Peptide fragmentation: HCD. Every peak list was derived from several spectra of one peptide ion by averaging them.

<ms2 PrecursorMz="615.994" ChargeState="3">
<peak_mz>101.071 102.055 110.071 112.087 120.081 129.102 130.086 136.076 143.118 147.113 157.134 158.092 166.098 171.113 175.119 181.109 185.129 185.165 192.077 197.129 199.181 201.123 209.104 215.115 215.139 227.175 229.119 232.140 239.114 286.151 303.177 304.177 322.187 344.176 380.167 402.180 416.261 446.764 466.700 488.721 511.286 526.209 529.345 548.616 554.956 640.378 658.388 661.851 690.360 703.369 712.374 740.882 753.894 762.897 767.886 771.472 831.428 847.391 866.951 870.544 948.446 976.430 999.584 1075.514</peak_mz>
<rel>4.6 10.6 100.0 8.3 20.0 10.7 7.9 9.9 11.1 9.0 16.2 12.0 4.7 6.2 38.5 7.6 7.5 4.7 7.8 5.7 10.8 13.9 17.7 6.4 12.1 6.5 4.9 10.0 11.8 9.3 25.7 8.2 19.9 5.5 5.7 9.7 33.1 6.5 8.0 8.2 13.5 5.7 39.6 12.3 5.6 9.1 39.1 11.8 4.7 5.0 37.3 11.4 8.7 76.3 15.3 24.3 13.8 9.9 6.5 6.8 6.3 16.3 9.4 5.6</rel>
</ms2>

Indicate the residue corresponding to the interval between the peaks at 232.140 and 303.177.
Gap 71.037: alanine (A), residue mass 71.037.

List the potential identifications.
LAHTTSVDEVLELLAGR, carrying a sodium ion in place of a proton (+21.982 Da) at an undetermined site - high

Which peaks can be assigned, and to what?
  102.055 immonium E
  110.071 immonium H
  112.087 immonium R-NH3
  157.134 a2
  158.092 y1-NH3
  175.119 y1
  181.109 AH-CO internal
  185.129 b2
  199.181 LL-CO internal
  201.123 EV-CO internal
  209.104 AH internal
  215.115 y2-NH3
  227.175 LL internal
  229.119 EV internal
  232.140 y2
  239.114 HT internal
  286.151 y3-NH3
  303.177 y3
  304.177 b3-H2O
  322.187 b3
  416.261 y4
  488.721 b9²⁺
  529.345 y5
  640.378 y6-H2O
  658.388 y6
  661.851 y12²⁺
  703.369 y13-H2O²⁺
  712.374 y13²⁺
  753.894 y14-H2O²⁺
  762.897 y14²⁺
  771.472 y7
  831.428 y15²⁺
  847.391 b8
  866.951 y16²⁺
  870.544 y8
  948.446 a9
  976.430 b9
  999.584 y9

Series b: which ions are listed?
b2, b3, b8 and b9.